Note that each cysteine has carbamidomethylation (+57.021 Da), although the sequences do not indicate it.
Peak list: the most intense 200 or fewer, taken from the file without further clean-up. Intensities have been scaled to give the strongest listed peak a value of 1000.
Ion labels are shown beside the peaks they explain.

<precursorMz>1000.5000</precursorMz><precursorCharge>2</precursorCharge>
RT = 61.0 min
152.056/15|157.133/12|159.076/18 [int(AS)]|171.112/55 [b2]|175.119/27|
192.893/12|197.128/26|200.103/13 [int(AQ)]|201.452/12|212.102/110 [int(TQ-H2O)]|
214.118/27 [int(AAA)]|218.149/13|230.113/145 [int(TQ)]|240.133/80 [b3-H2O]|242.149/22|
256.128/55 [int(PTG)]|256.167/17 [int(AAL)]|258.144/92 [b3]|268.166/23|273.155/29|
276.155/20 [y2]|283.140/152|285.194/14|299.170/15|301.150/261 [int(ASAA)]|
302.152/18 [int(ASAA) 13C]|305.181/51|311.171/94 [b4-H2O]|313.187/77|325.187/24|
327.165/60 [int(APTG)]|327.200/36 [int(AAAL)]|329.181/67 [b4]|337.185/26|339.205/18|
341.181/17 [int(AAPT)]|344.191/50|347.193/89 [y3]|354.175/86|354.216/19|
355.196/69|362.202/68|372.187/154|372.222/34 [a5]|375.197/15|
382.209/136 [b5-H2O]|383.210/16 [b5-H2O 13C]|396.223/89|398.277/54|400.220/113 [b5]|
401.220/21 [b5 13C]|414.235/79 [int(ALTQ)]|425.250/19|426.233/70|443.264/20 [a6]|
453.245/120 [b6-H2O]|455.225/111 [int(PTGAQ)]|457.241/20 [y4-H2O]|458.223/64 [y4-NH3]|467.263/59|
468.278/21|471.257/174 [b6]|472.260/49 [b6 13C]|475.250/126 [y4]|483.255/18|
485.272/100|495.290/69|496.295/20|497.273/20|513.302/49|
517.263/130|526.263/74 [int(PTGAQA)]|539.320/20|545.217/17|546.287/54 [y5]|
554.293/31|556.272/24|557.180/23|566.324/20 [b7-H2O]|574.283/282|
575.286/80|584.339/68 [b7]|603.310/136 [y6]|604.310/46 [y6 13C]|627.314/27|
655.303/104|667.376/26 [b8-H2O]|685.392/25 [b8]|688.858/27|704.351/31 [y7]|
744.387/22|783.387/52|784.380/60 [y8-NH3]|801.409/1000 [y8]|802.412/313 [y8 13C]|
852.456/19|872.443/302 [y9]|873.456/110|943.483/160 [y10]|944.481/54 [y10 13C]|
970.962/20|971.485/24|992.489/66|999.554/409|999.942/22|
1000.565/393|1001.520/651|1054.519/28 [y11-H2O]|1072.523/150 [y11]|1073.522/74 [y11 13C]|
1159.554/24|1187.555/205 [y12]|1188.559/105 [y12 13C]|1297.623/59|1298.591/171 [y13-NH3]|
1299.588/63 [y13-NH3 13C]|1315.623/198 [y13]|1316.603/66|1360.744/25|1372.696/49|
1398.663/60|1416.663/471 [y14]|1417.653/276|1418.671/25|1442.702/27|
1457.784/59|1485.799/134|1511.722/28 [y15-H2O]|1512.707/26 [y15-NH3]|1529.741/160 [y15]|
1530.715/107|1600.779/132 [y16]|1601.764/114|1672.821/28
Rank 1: VASAAALTQDEAAPTGAQAEK [0.99]
Calculated monoisotopic mass: 1998.9858 Da
Mass error: -0.2 ppm
Matched intensity: 56%
Protein match: Phosphate acyltransferase (plsX, Q5LQJ6)
Measured neutral mass: 1998.985 Da
Order not fixed by the main ion series: V1-A2, E20-K21

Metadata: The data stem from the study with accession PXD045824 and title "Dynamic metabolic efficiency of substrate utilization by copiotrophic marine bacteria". Organisms in this study: Alteromonas macleodii and Ruegeria pomeroyi DSS-3. Recorded for this sample: strain: DSS-3; material: cells; medium: acetate. Peptides were produced with trypsin as the protease. Spectra from Orbitrap Fusion.